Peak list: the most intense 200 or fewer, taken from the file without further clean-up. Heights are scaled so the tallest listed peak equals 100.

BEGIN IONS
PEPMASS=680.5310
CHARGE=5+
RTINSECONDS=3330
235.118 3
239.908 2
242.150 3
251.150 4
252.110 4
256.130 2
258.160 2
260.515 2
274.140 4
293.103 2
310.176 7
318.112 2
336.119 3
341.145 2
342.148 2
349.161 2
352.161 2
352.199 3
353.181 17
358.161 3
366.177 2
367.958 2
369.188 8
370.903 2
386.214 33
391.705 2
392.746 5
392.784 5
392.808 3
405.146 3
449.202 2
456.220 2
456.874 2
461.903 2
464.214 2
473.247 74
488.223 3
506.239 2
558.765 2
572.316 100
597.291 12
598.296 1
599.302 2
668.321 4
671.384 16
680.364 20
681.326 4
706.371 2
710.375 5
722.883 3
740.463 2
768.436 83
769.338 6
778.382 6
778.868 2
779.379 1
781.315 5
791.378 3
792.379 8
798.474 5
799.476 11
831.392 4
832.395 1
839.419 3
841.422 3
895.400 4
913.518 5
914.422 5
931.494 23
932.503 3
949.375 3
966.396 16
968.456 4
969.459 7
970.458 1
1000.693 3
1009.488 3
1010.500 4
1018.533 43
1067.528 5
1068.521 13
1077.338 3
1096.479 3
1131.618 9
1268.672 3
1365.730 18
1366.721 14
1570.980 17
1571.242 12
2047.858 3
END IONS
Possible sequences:
- GQMADKDGYLSVSMADLHNPHLSYPVVSPNR, 90%
Elemental formula: C147H228N42O47S2
Theoretical neutral mass: 3397.6183 Da
Precursor mass error: +0.1 ppm
Share of listed intensity explained: 63%
Bonds covered: 12 of 30
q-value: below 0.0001
Neutral mass: 3397.619 Da
Residues the ladder does not order: G1-Y9, L10-V12, S13-N19, P29-R31
Assigned peaks: int PH = 235.12 | int LH = 251.15 | int HN = 252.11 | int SVS-H2O = 256.13 | int SVS = 274.14 | int MAD = 318.11 | int DGY = 336.12 | int HNP = 349.16 | int DLH = 366.18 | y3-NH3 = 369.19 | y3 = 386.21 | int SMAD = 405.15 | int DGYL = 449.20 | y4-NH3 = 456.22 | int KDGY = 464.21 | y4 = 473.25 | y5 = 572.32 | int PHLSY = 598.30 | y6 = 671.38 | y7 = 768.44 | b15-NH3²⁺ = 769.34 | y8 = 931.49 | y8 M+1 = 932.50 | b9-NH3 = 949.38 | b9 = 966.40 | y9 = 1018.53 | y19²⁺ = 1067.53 | y10 = 1131.62 | y11 = 1268.67 | y12 = 1365.73

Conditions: Sample origin: Schistosoma mansoni. Conditions of this sample: material: esophageal fragment; time: adult, 45 days after mouse infection. Protease for the digest: trypsin.